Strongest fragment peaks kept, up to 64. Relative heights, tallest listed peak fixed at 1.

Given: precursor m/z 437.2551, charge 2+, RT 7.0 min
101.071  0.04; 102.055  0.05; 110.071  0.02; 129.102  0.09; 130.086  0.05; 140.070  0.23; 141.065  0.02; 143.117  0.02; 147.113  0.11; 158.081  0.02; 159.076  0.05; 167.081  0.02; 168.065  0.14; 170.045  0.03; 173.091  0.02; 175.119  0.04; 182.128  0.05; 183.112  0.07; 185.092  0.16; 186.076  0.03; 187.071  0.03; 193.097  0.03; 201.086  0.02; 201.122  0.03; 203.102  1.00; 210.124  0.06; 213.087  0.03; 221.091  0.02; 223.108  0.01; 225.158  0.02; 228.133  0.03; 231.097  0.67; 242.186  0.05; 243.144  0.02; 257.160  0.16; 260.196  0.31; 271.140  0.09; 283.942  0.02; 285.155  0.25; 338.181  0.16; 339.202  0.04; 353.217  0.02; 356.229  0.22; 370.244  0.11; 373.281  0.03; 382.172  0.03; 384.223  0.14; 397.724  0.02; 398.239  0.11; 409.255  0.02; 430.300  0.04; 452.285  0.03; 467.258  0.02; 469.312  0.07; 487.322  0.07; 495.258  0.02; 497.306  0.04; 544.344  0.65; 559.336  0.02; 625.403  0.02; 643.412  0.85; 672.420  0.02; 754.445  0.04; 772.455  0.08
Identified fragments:
| m/z | ion |
|---|---|
| 102.055 | imm E |
| 129.102 | y(1)-H2O |
| 130.086 | y(1)-NH3 |
| 147.113 | y(1) |
| 203.102 | a(2) |
| 213.087 | b(2)-H2O |
| 228.133 | int. GGI |
| 231.097 | b(2) |
| 242.186 | y(2)-H2O |
| 260.196 | y(2) |
| 271.140 | int. VGGG |
| 285.155 | int. GGGI |
| 373.281 | y(3) |
| 430.300 | y(4) |
| 487.322 | y(5) |
| 544.344 | y(6) |
| 643.412 | y(7) |
| 754.445 | y(8)-H2O |
| 772.455 | y(8) |
Putative peptide: TEVGGGILK
Probability: 0.99
Mods: none; Formula: C38H68N10O13; Theoretical neutral mass: 872.4967 Da; Mass error: -1.2 ppm; Bonds covered: 8 of 8; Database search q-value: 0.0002; Neutral mass: 872.496 Da; Order not fixed by the main ion series: none

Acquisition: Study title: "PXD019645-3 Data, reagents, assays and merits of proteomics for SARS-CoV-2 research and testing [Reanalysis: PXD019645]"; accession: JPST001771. Recorded for this sample: material: cells. The sample was digested using trypsin. For these measurements the instrument was Orbitrap Fusion Lumos.